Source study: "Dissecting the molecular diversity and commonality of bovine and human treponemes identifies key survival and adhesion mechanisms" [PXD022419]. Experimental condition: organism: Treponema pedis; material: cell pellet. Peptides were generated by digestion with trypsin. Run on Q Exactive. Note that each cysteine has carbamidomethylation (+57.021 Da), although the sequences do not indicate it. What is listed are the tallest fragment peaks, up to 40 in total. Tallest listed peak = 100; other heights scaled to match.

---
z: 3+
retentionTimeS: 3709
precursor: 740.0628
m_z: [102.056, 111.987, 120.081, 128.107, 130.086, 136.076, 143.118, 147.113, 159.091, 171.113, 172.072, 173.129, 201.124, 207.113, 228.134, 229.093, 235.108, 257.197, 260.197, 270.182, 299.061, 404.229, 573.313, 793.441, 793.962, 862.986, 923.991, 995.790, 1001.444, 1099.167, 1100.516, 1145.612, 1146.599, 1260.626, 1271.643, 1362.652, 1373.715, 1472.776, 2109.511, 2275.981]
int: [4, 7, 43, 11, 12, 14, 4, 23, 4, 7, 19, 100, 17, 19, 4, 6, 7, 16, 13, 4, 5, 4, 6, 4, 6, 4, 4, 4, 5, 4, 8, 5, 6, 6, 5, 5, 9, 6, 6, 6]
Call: SINGGFGLVLDGSERVDEIIK
Match probability: 90%
Mods: none
Molecular formula: C97H160N26O33
Calculated monoisotopic mass: 2217.1641 Da
Share of listed intensity explained: 67%
Backbone bonds with an ion: 9 of 20
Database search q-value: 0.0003
Source protein: Urocanate hydratase (hutU, S5ZXF6)
Precursor neutral mass: 2217.167 Da
Peak labels:
- E immonium, 102.06
- F immonium, 120.08
- y(1)-NH3, 130.09
- int(GL-CO), 143.12
- y(1), 147.11
- int(GL), 171.11
- int(NG), 172.07
- a(2), 173.13
- b(2), 201.12
- int(IN), 228.13
- int(NGG), 229.09
- y(2), 260.20
- int(GLV), 270.18
- y(10) 2+, 573.31
- y(14) 2+, 793.44
- y(17) 2+, 923.99
- y(10), 1145.61
- y(11), 1260.63
- y(12), 1373.72
- y(13), 1472.78